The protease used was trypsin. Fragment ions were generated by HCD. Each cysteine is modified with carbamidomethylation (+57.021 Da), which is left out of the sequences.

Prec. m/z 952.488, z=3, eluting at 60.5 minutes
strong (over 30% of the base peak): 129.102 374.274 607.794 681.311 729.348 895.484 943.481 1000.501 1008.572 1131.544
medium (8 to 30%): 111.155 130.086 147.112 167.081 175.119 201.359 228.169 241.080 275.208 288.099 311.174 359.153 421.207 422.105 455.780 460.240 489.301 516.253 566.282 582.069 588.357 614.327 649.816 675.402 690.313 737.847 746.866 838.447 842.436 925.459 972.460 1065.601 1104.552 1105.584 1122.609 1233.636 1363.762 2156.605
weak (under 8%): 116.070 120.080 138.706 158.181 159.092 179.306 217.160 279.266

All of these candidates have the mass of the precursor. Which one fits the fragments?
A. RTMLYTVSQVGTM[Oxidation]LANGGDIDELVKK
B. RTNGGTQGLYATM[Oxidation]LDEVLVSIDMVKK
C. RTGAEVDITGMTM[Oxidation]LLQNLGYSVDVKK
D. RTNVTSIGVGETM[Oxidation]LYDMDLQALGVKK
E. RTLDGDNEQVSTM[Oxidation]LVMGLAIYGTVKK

Best fit: C

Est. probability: 98%
Ions assigned:
y1-H2O 129.102
y1-NH3 130.086
y1 147.112
internal VK 228.169
y2 275.208
internal TGAE 359.153
y3 374.274
internal LGYS 421.207
y4 489.301
b11(2+) 566.282
b12-H2O(2+) 607.794
b6 614.327
y6 675.402
b13-H2O(2+) 681.311
b13(2+) 690.313
b7 729.348
b14-H2O(2+) 737.847
b14(2+) 746.866
b8 842.436
y8 895.484
b9-H2O 925.459
b9 943.481
b10 1000.501
y9 1008.572
y10-NH3 1105.584
y10 1122.609
b11 1131.544
y11-NH3 1233.636
y12 1363.762